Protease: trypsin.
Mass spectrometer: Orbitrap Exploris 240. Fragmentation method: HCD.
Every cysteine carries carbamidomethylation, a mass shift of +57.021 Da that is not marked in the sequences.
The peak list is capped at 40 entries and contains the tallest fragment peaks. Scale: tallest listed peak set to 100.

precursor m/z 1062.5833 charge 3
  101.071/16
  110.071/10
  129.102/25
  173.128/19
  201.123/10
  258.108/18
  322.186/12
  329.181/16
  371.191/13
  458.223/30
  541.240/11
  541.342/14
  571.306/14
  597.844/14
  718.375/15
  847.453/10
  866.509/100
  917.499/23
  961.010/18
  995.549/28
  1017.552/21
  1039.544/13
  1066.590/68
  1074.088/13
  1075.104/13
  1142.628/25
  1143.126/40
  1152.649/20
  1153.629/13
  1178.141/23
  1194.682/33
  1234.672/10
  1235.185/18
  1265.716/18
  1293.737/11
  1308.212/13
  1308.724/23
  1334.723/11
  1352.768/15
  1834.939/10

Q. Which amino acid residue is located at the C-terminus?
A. R (arginine).

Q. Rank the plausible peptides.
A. SLQELFLAHILSPWGAEVKAEPVEVVAPR
ID confidence: near certain

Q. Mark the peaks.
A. 866.509: y8+, 1066.590: y10+, 1143.126: y21++ isotope, 1194.682: y11+, 458.223: b4+, 995.549: y9+, 1142.628: y21++, 1178.141: y22++, 1308.724: y24++ isotope, 917.499: y17++, 1017.552: y19++, 1152.649: b10+, 173.128: a2+, 961.010: y18++, 1265.716: b11+, 258.108: internal QE, 101.071: imm Q, 329.181: b3+, 718.375: b6+, 1352.768: b12+, 571.306: b5+, 597.844: y11++, 541.342: y5+, 1039.544: b9+, 1308.212: y24++, 371.191: internal LQE, 1074.088: y20++, 322.186: internal LAH, 1334.723: b12-H2O+, 1293.737: y12+, 541.240: internal PWGAE, 201.123: b2+, 110.071: imm H, 1234.672: y23++

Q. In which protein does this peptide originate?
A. Poly [ADP-ribose] polymerase 1 (PARP1, P09874), residues 468 to 496.

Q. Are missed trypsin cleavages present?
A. Count: 1. Location: after K19.

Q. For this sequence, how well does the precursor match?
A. Against the calculated m/z of 1062.5834, the error is -0.1 ppm.